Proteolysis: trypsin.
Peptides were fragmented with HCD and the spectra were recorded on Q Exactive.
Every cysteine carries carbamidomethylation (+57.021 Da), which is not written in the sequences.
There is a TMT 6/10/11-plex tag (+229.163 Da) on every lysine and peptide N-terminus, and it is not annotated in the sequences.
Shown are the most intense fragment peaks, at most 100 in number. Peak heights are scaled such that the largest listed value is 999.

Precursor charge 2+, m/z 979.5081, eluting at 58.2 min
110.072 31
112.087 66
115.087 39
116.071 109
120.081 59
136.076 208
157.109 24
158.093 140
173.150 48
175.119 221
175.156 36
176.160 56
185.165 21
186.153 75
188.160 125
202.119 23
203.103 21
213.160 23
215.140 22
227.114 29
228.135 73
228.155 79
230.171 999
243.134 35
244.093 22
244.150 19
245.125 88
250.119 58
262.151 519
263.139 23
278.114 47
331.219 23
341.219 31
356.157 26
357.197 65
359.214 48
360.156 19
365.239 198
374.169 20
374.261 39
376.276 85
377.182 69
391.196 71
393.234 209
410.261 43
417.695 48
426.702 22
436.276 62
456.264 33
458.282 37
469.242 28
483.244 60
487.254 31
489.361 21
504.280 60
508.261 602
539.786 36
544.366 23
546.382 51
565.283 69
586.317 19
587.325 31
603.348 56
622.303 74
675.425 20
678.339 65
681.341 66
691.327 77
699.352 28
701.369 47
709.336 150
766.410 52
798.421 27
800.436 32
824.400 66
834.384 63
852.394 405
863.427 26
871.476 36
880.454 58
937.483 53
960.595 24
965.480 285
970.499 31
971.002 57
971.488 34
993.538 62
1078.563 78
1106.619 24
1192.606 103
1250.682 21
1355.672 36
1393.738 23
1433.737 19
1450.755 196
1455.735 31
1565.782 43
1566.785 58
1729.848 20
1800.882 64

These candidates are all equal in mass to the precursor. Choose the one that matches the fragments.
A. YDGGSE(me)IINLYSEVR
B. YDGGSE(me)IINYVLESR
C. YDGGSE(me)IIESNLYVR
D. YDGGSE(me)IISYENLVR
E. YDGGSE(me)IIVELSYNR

Chosen: B (YDGGSE(me)IINYVLESR). Series b and y, matched ions: 17 for A, 22 for B, 15 for C, 15 for D and 15 for E.

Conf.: 90%
Fragment annotation: Imm-R-NH3 (112.087), Imm-Y (136.076), y1-H2O (157.109), y1-NH3 (158.093), y1 (175.119), VL-CO internal (185.165), VL internal (213.160), LE-CO internal (215.140), IN internal (228.135), intact tag (230.171), LE internal (243.134), y2-NH3 (245.125), NY-CO internal (250.119), y2 (262.151), YV internal (263.139), NY internal (278.114), IIN internal (341.219), a1 (365.239), y3-NH3 (374.169), NYV internal (377.182), y3 (391.196), b1 (393.234), y4-NH3 (487.254), y4 (504.280), b2 (508.261), b3 (565.283), y5-NH3 (586.317), y5 (603.348), b4 (622.303), a5 (681.341), b5-H2O (691.327), b5 (709.336), y6 (766.410), a6 (824.400), b6-H2O (834.384), b6 (852.394), y7-NH3 (863.427), y7 (880.454), a7 (937.483), b7 (965.480), precursor-H2O++ (970.499), precursor-NH3++ (971.002), y8 (993.538), b8 (1078.563), y9 (1106.619), b9 (1192.606), b10 (1355.672), y12 (1393.738), y13-NH3 (1433.737), y13 (1450.755), y14 (1565.782), y14 isotope (1566.785)